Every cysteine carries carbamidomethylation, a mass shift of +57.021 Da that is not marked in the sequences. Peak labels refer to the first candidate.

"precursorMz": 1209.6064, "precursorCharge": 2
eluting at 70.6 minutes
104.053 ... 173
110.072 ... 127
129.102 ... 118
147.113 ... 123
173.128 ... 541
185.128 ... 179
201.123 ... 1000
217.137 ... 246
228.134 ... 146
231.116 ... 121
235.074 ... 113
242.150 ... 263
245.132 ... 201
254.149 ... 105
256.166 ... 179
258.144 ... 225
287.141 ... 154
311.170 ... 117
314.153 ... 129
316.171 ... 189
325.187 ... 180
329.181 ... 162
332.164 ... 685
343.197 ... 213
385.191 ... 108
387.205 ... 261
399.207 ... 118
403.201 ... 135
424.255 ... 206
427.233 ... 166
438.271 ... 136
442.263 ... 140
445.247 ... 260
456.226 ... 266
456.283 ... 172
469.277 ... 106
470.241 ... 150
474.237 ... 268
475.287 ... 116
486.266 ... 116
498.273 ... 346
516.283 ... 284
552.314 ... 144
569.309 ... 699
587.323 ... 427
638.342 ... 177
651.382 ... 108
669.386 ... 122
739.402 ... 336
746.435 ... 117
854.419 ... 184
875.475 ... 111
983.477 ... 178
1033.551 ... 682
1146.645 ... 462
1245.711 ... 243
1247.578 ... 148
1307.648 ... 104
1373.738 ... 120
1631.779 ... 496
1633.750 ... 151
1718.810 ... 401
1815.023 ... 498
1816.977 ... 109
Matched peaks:
m/z 201.12: b2
m/z 569.31: b6-H2O
m/z 332.16: b3
m/z 173.13: a2
m/z 1631.78: y14
m/z 587.32: b6
m/z 1718.81: y15
m/z 498.27: b5-H2O
m/z 739.40: y6
m/z 516.28: b5
m/z 387.21: internal MIAA
m/z 445.25: b4
m/z 217.14: internal MI-CO
m/z 343.20: internal AAIS
m/z 245.13: internal MI
m/z 316.17: internal MIA
m/z 854.42: y7
m/z 256.17: internal IAA
m/z 185.13: internal IA
m/z 104.05: Imm-M
m/z 427.23: b4-H2O
m/z 329.18: internal NTL
m/z 1247.58: y10
m/z 314.15: b3-H2O
m/z 147.11: y1
m/z 231.12: internal VM
m/z 129.10: y1-H2O
m/z 311.17: internal NTL-H2O
m/z 475.29: y4
Call: TVMIAAISPSSLTYEDTYNTLK
Assignment confidence: 99%
Monoisotopic mass: 2417.2036 Da; Precursor error: -2.2 ppm; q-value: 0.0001; Protein's organism: Homo sapiens; Order not fixed by the main ion series: T1-V2, P9-L12, T13-E15, T17-Y18, N19-L21

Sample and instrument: Organism of origin: Homo sapiens. Sample details: strain: HEK293T; material: nuclear extract pull-down; extract: mononucleosome pull-down, in-gel digest; bait: H2AK119ub1 mononucleosome and unmodified H2A mononucleosome mixed. Protease used: trypsin. MS instrument: Q Exactive | fragmentation: HCD.